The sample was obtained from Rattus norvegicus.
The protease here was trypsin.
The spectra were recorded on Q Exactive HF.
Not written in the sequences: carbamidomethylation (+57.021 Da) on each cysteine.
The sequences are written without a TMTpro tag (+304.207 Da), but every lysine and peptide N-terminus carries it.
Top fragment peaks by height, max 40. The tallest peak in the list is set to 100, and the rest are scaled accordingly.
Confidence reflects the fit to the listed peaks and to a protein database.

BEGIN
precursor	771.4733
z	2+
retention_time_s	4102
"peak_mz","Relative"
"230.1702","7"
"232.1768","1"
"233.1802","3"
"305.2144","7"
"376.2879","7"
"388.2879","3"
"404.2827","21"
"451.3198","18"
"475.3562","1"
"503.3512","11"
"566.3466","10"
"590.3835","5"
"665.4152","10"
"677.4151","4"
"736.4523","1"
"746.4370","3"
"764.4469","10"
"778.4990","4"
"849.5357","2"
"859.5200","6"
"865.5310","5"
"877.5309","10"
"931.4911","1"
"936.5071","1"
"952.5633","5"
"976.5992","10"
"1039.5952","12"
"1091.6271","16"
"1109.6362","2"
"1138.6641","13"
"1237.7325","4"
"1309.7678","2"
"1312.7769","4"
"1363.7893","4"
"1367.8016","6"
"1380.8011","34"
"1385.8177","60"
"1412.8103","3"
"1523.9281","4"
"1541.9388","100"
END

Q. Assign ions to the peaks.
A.
y1 451.3198
y2 566.3466
y3 665.4152
y4 778.4990
y5 865.5310
y6 952.5633
y7 1039.5952
y8 1138.6641
b1 404.2827
b2 503.3512
b3 590.3835
b4 677.4151
b5 764.4469
b6 877.5309
b7 976.5992
b8 1091.6271
b5-H2O 746.4370
b6-H2O 859.5200
a1 376.2879
a2 475.3562
a5 736.4523
a6 849.5357
p 1541.9388
tag ion 305.2144

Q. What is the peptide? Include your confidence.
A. VVSSSIVDK
Confidence in the match: confident

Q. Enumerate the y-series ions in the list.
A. y1, y2, y3, y4, y5, y6, y7 and y8.

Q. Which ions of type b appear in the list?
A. b1, b2, b3, b4, b5, b6, b7 and b8.